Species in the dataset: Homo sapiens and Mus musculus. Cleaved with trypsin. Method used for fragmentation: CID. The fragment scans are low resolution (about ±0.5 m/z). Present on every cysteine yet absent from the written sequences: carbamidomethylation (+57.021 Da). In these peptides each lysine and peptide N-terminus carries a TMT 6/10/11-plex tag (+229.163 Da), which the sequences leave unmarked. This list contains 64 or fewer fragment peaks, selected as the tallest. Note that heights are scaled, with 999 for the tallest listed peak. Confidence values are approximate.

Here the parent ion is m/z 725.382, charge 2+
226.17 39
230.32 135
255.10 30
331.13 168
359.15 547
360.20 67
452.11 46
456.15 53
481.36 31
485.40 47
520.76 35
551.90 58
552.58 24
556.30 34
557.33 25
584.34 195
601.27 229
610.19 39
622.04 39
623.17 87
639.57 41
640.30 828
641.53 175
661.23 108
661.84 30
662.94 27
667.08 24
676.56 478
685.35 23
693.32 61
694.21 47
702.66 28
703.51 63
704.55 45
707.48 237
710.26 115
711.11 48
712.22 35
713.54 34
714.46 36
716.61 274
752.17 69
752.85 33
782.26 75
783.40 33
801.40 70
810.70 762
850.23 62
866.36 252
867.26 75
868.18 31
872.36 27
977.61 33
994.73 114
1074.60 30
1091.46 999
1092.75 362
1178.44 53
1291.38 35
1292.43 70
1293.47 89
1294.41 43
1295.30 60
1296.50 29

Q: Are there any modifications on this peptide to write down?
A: No, there is none to report.

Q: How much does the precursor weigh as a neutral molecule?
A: Multiplying (m/z − 1.00728) by 2 gives a neutral mass of 1448.749 Da.

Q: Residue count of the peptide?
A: It has 11 residues.

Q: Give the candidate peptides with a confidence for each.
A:
  EPQPEPSPSPR: 0.99

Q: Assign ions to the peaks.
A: 640.30 y6, 866.36 y8, 1091.46 y10, 584.34 b3, 1178.44 b9, 255.10 y2-NH3, 331.13 a1, 556.30 a3, 359.15 y3 or b1, 716.61 p-H2O++, 867.26 y8 M+1

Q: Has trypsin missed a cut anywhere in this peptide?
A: The peptide contains none.

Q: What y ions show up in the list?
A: y6, y8 and y10.